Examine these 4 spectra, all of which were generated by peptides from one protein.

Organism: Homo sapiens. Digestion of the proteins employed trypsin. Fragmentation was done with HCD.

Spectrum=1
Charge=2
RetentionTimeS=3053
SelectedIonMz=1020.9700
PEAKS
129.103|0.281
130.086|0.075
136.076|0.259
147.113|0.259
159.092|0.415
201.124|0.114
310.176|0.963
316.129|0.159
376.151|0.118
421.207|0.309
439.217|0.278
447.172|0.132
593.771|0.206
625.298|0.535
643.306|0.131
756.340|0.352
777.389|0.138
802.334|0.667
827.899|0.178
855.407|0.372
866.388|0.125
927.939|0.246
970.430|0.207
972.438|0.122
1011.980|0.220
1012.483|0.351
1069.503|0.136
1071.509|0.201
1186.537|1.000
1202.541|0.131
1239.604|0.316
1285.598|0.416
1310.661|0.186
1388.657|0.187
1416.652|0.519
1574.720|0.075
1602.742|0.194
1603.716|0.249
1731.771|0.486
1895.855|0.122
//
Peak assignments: 147.113 (y(1) +K), 310.176 (y(2) +Y), 439.217 (y(3) +E), 625.298 (y(4) +W), 756.340 (y(5) +M), 855.407 (y(6) +V), 970.430 (y(7) +D), 1069.503 (y(8) +V), 1239.604 (y(10) +GL), 827.899 (y(14)^2), 927.939 (y(16)^2 +AE), 802.334 (b(8)), 972.438 (b(10) +GL), 1071.509 (b(11) +V), 1186.537 (b(12) +D), 593.771 (b(12)^2), 1285.598 (b(13) +V), 643.306 (b(13)^2), 1416.652 (b(14) +M), 1731.771 (b(16) +WE), 866.388 (b(16)^2), 129.103 (y(1)-18), 130.086 (y(1)-17), 421.207 (y(3)-18), 1388.657 (a(14)), 316.129 (internal WE), 447.172 (internal MWE), 136.076 (Imm-Y), 159.092 (Imm-W)
Suggested sequence: GEAESRGDGLVDVMWEYK
Reliability: 0.99
Other candidates: none close

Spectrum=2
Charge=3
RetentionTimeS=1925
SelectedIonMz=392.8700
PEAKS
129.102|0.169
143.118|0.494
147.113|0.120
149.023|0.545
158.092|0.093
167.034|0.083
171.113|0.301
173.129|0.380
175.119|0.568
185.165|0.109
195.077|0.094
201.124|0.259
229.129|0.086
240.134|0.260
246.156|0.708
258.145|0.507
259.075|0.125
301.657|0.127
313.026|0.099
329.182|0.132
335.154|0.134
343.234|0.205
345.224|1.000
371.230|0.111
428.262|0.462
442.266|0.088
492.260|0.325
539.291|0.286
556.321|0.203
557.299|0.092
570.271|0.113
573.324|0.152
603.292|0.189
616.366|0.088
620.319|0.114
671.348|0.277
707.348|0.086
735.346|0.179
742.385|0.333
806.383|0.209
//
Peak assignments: 175.119 (y(1) +R), 246.156 (y(2) +A), 345.224 (y(3) +V), 492.260 (y(4) +M(ox)), 620.319 (y(5) +Q), 735.346 (y(6) +D), 806.383 (y(7) +A), 201.124 (b(2) +LS), 258.145 (b(3) +G), 371.230 (b(4) +L), 442.266 (b(5) +A), 158.092 (y(1)-17), 229.129 (y(2)-17), 428.262 (y(4)-64), 556.321 (y(5)-64), 603.292 (y(5)-17), 671.348 (y(6)-64), 742.385 (y(7)-64), 240.134 (b(3)-18), 173.129 (a(2)), 343.234 (a(4)), 143.118 (internal GL-28), 171.113 (internal GL), 329.182 (internal SGLA)
Suggested sequence: LSGLADQM(ox)VAR
Reliability: 0.90
Other candidates: none close

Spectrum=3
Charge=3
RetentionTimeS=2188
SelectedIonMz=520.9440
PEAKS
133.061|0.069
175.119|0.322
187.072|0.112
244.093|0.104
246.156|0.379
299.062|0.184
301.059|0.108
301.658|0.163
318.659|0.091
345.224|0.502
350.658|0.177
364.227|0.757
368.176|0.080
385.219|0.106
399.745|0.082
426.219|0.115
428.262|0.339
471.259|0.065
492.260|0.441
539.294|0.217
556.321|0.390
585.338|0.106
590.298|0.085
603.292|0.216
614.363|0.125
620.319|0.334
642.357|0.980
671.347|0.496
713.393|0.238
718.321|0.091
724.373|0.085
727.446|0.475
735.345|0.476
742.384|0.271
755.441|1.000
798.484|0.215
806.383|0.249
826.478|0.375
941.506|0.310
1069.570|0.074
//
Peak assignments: 175.119 (y(1) +R), 246.156 (y(2) +A), 345.224 (y(3) +V), 492.260 (y(4) +M(ox)), 620.319 (y(5) +Q), 735.345 (y(6) +D), 368.176 (y(6)^2), 806.383 (y(7) +A), 724.373 (y(13)^2), 385.219 (b(3) +LDR), 585.338 (b(5) +LS), 642.357 (b(6) +G), 755.441 (b(7) +L), 826.478 (b(8) +A), 941.506 (b(9) +D), 471.259 (b(9)^2), 1069.570 (b(10) +Q), 428.262 (y(4)-64), 556.321 (y(5)-64), 603.292 (y(5)-17), 671.347 (y(6)-64), 718.321 (y(6)-17), 742.384 (y(7)-64), 614.363 (a(6)), 727.446 (a(7)), 798.484 (a(8)), 187.072 (internal AD), 244.093 (internal DQ)
Suggested sequence: LDRLSGLADQM(ox)VAR
Reliability: 0.99
Other candidates: none close

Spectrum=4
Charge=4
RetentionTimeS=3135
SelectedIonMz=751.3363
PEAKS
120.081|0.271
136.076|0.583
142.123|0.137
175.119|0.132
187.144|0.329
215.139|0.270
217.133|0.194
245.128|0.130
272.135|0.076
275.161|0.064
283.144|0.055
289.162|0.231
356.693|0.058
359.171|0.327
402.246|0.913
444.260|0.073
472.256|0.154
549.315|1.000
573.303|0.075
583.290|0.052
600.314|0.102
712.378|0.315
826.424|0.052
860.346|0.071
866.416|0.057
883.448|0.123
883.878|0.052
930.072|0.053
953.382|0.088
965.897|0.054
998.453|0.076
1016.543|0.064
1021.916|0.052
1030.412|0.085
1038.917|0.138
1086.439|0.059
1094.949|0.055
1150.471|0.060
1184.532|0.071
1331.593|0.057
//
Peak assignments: 175.119 (y(1) +R), 289.162 (y(2) +N), 402.246 (y(3) +L), 549.315 (y(4) +F), 275.161 (y(4)^2), 712.378 (y(5) +Y), 356.693 (y(5)^2), 826.424 (y(6) +N), 883.448 (y(7) +G), 1184.532 (y(10) +DAD), 1331.593 (y(11) +F), 965.897 (y(16)^2), 1094.949 (y(18)^2 +EE), 930.072 (y(23)^3), 215.139 (b(2) +IT), 573.303 (b(5) +PFN), 272.135 (y(2)-17), 866.416 (y(7)-17), 883.878 (y(15)-17^2), 1021.916 (y(17)-17^2), 1086.439 (y(18)-17^2), 1150.471 (y(19)-17^2), 187.144 (a(2)), 217.133 (internal PF-28), 245.128 (internal PF), 359.171 (internal PFN), 472.256 (internal PFNL), 600.314 (internal PFNLQ), 120.081 (Imm-F), 136.076 (Imm-Y)
Suggested sequence: ITPFNLQEEM(ox)EEGHFDADGNYFLNR
Reliability: 0.99
Other candidates: none close

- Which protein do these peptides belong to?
  CD2 antigen cytoplasmic tail-binding protein 2 (CD2BP2, O95400).

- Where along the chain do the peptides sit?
  ITPFNLQEEMEEGHFDADGNYFLNR (87-111), LDRLSGLADQMVAR (199-212), LSGLADQMVAR (202-212), GEAESRGDGLVDVMWEYK (269-286).

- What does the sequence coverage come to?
  57 of its 341 residues (17%).